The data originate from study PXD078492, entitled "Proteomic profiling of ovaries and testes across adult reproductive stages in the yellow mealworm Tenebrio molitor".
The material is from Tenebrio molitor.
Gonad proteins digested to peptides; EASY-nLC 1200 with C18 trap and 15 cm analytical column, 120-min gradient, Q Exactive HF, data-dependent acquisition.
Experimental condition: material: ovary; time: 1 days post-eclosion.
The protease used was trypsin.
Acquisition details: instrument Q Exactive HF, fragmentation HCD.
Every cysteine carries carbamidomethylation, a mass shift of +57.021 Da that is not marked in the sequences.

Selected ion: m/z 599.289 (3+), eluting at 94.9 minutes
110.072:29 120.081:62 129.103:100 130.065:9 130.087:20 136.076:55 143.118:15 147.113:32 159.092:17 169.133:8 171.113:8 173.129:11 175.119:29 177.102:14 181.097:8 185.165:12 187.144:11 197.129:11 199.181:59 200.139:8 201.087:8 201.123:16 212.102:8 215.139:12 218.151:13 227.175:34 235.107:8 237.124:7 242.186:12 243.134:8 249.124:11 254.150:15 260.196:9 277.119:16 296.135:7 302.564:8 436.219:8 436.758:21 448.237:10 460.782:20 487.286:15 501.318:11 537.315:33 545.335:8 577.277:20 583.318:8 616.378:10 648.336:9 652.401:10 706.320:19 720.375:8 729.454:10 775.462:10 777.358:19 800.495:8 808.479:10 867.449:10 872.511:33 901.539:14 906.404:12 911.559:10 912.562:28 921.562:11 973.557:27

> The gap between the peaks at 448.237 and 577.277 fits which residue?
That is a gap of 129.040, so it matches glutamate (E) (residue mass 129.043).

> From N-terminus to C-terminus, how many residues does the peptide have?
Peptide length = 14 residues.

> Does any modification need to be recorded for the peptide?
None to report.

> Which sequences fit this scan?
1) YKNELLEEAEECLR: confident

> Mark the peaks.
175.119 → y1 +R
448.237 → y3 +CL
577.277 → y4 +E
706.320 → y5 +E
777.358 → y6 +A
906.404 → y7 +E
648.336 → b5
136.076 → immonium Y

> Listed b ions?
b5.

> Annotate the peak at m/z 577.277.
The ion y4 accounts for m/z 577.277: the last 4 residues (ECLR), charge 1+.

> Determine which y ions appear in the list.
y1, y3, y4, y5, y6 and y7.